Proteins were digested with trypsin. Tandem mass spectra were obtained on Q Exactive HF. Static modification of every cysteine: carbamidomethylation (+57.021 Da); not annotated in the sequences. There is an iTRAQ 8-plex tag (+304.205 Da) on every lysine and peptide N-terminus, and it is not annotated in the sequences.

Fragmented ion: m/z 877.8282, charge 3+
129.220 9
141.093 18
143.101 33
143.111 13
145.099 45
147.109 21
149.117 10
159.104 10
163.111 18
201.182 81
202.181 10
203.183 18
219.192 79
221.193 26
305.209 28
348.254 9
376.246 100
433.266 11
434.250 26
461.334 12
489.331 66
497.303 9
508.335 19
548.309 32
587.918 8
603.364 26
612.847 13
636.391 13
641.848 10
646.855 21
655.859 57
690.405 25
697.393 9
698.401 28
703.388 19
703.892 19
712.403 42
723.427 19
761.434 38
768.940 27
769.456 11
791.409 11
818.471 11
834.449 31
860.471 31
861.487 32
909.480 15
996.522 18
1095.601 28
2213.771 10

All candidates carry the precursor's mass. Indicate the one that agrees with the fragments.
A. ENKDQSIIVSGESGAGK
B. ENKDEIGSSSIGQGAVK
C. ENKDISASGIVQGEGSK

A; ENKDQSIIVSGESGAGK. The number of matched b and y ions is 12 for A, 4 for B and 4 for C.

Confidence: near certain, 99%
Peaks accounted for: 305.209 whole tag, 434.250 b1, 508.335 y2, 548.309 b2, 636.391 y4, 646.855 b6-H2O++, 655.859 b6++, 703.388 b7-H2O++, 703.892 b7-NH3++, 712.403 b7++, 723.427 y5, 768.940 b8++, 818.471 b9++, 834.449 y6-H2O, 909.480 y7, 996.522 y8, 1095.601 y9